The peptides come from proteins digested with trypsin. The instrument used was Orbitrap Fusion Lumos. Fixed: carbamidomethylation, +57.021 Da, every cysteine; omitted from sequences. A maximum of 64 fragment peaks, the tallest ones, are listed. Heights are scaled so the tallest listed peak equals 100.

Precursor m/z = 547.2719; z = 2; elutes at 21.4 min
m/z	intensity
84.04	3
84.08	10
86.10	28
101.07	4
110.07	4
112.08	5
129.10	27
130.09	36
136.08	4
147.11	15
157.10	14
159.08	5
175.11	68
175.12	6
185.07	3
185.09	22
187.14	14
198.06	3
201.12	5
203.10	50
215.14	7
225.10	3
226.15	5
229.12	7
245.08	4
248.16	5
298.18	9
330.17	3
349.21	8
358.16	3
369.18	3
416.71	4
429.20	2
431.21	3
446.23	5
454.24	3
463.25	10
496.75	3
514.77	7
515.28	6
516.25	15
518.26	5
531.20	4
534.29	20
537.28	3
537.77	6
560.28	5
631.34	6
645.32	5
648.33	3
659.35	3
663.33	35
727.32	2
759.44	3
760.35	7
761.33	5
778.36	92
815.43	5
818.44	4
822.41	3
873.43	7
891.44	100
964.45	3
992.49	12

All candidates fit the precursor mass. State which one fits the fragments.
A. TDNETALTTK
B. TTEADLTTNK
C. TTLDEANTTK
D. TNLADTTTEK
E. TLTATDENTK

Pick C, TTLDEANTTK.

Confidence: firm, 99%
Fragment ions:
| m/z | ion |
|---|---|
| 84.04 | imm E-18 |
| 84.08 | imm K-17 |
| 86.10 | imm L/I |
| 129.10 | y1-18 |
| 130.09 | y1-17 |
| 147.11 | y1 |
| 175.11 | a2 |
| 185.09 | b2-18 |
| 187.14 | int. TL-28 |
| 201.12 | int. LD-28 |
| 203.10 | b2 |
| 215.14 | int. TL |
| 229.12 | int. LD |
| 245.08 | int. DE |
| 248.16 | y2 |
| 298.18 | b3-18 |
| 330.17 | int. TLD |
| 349.21 | y3 |
| 358.16 | int. LDE |
| 429.20 | int. LDEA |
| 431.21 | b4 |
| 446.23 | y8^2+ |
| 463.25 | y4 |
| 496.75 | y9^2+ |
| 534.29 | y5 |
| 645.32 | y6-18 |
| 663.33 | y6 |
| 727.32 | b7-18 |
| 760.35 | y7-18 |
| 761.33 | y7-17 |
| 778.36 | y7 |
| 873.43 | y8-18 |
| 891.44 | y8 |
| 992.49 | y9 |